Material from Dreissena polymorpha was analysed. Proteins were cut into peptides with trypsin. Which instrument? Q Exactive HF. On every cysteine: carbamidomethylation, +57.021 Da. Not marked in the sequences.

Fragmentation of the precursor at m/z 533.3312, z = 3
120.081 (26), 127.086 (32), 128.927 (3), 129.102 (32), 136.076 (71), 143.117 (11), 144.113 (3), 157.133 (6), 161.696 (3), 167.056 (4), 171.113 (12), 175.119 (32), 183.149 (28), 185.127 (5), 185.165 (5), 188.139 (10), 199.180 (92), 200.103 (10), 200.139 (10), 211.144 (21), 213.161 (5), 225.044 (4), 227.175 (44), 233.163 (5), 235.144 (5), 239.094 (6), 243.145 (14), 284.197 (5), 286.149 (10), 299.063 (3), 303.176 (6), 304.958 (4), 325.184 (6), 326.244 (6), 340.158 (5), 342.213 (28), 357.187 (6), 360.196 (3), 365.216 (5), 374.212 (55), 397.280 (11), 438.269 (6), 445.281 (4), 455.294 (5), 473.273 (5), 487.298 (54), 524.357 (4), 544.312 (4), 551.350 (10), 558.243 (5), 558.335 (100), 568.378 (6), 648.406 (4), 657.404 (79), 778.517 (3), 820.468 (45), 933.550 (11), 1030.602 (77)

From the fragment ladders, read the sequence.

The neutral mass of the precursor (m/z 533.3312, 3+) is 1596.972 Da.

y series read C-terminus first; origin at water plus a proton (19.018):
y1 175.119: +156.101 = R
y2 303.176: +128.057 = Q
y3 374.212: +71.036 = A
y4 487.298: +113.086 = L/I
y5 558.335: +71.037 = A
y6 657.404: +99.069 = V
y7 820.468: +163.064 = Y
y8 933.550: +113.082 = L/I
y9 1030.602: +97.052 = P
Step from the last y ion to MH+: 567.38 = an unresolved gap

b series, reading in from the N-terminus, initial value a proton (1.007):
b2 227.175: +226.168 = tentatively L/I + L/I
b3 326.244: +99.069 = V
b4 397.280: +71.036 = A
b5 568.378: +171.098 = K(+43.01)
b7 778.517: +210.139 = maybe L/I + P; order not shown

That gives [gap 226.168]VAK[Carbamyl]PLYVALAQR; these steps do not settle the rest. L = Leu or Ile.

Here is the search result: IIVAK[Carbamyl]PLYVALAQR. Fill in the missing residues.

226.168 Da is II, whose residues add up to 226.168.
Total: 1596.972 Da calculated, 1596.972 Da from the precursor.

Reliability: 0.90
Annotation:
136.076	Y immonium
143.117	VA-CO internal
157.133	AL-CO internal
171.113	VA internal
175.119	y1
183.149	PL-CO internal
185.127	AL internal
185.165	IV-CO internal
199.180	a2
200.103	AQ internal
211.144	PL internal
213.161	IV internal
227.175	b2
243.145	AK[Carbamyl] internal
284.197	IVA internal
286.149	y2-NH3
303.176	y2
326.244	b3
342.213	VAK[Carbamyl] internal
357.187	y3-NH3
374.212	y3
397.280	b4
455.294	IVAK[Carbamyl] internal
473.273	PLYV internal
487.298	y4
544.312	PLYVA internal
551.350	b5-NH3
558.335	y5
568.378	b5
648.406	b12(2+)
657.404	y6
778.517	b7
820.468	y7
933.550	y8
1030.602	y9